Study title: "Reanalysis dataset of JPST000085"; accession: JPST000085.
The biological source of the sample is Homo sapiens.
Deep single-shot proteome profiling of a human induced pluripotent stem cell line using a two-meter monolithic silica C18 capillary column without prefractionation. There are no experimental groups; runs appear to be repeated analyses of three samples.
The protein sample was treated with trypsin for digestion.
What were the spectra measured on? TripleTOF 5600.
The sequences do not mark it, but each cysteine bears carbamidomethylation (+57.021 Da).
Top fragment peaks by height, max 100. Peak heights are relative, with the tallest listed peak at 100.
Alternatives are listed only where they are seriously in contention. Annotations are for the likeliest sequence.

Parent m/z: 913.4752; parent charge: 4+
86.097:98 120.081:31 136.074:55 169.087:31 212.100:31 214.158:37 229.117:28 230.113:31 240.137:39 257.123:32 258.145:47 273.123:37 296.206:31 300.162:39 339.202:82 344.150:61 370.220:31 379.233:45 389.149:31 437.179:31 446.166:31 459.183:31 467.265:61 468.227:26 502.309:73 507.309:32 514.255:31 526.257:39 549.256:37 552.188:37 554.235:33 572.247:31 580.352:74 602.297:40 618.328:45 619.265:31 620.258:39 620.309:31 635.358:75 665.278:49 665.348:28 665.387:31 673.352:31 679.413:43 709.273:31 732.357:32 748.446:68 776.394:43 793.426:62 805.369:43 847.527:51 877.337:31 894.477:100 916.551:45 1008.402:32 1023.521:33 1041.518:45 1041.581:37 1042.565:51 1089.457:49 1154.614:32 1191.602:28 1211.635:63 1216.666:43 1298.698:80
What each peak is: y5 (665.348), y6 +Q (793.426), y7 +T (894.477), y8 +F (1041.518), y9 +L (1154.614), y10 +G (1211.635), y11 +S (1298.698), b5 (552.188), b6 +I (665.278), b9 +DDL (1008.402), y2-NH3 (258.145), y6-NH3 (776.394), y8-H2O (1023.521), b8-H2O (877.337), b10-H2O (1089.457), internal PIQ (339.202), internal IPAP (379.233), internal PIQQLV (679.413), imm(L/I) (86.097), imm(F) (120.081), imm(Y) (136.074)
Top hit: ASYDDIDDLVIPAPIQQLVTGQSGLFTQYNIQK
Estimated probability: 90%
PTMs: none; Elemental formula: C164H256N40O54; Theoretical neutral mass: 3649.8516 Da; Precursor error: +5.5 ppm; Share of listed intensity explained: 38%; Neutral mass: 3649.872 Da; Residues whose order the peaks leave open: A1-D5, D7-L9, V10-Q22, Y29-K33